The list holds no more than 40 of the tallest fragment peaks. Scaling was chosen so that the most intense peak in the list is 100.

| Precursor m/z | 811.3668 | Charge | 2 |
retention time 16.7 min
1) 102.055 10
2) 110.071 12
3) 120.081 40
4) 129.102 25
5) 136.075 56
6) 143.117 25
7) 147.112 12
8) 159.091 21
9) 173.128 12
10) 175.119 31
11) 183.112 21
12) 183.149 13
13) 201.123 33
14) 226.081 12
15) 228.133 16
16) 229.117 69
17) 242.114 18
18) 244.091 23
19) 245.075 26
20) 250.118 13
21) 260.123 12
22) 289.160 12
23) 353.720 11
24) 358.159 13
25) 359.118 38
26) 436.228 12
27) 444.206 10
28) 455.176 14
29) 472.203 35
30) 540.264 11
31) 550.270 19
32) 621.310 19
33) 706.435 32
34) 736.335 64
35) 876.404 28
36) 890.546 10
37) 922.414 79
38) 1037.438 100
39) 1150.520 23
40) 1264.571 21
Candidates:
* IDENLDWS[Formyl]ANFNR | strong, 90%
PTMs: formylation on S8
Elemental formula: C70H100N20O25
Calculated mass: 1620.7168 Da
Precursor mass error: +1.4 ppm
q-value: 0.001
Organism: Dictyostelium discoideum
Precursor neutral mass: 1620.719 Da
Annotated peaks: [(102.06, "immonium E"), (120.08, "immonium F"), (159.09, "immonium W"), (175.12, "y1"), (201.12, "a2"), (226.08, "EN-H2O internal"), (228.13, "NL internal"), (229.12, "b2"), (244.09, "EN internal"), (245.08, "DE internal"), (289.16, "y2"), (358.16, "b3"), (359.12, "DEN internal"), (436.23, "y3"), (444.21, "a4"), (455.18, "b4-NH3"), (472.20, "b4"), (550.27, "y4"), (621.31, "y5"), (736.34, "y6"), (922.41, "y7"), (1037.44, "y8"), (1150.52, "y9"), (1264.57, "y10")]

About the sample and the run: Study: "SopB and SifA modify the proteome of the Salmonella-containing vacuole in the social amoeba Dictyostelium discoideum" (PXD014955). The study covers Dictyostelium discoideum and Salmonella enterica subsp. enterica serovar Typhimurium str. 14028S. Sample conditions: fraction: gel slice 6. Protease: trypsin. The spectra come from Q Exactive, and fragmentation was by HCD.